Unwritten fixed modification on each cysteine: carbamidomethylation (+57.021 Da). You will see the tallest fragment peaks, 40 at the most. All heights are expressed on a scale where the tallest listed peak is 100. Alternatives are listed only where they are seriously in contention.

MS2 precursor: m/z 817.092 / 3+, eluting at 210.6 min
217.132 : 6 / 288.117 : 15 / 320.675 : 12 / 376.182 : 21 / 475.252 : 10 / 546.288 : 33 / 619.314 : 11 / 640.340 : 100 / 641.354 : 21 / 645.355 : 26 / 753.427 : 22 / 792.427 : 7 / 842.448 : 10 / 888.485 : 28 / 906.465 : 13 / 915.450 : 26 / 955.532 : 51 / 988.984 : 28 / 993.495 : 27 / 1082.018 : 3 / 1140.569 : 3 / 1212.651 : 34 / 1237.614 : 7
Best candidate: ISLGIKQLEDDPFSNFVAVNDK - probable, 90%
Modified residues: none | Molecular formula: C110H173N27O36 | Share of listed intensity explained: 37% | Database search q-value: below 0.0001 | Protein: 30S ribosomal protein S1 (rpsA, Q88M03) | Location: 447-468 | Species: Pseudomonas putida | Measured neutral mass: 2448.254 Da
Identified fragments:
mz,ion
376.182,y3+
475.252,y4+
546.288,y5+
619.314,y11++
645.355,y6+
792.427,y7+
906.465,y8+
993.495,y9+
1140.569,y10+
1212.651,b11+
1237.614,y11+

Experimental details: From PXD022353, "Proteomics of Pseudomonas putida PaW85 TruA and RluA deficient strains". The analysed material came from Pseudomonas putida KT2440. Sample details: strain: PaW85 (KT2440 isogenic); material: whole cells; genotype: rluA deletion; medium: M9 glucose + casamino acids; time: mid-log phase. The proteins underwent trypsin digestion. Instrument | LTQ Orbitrap XL.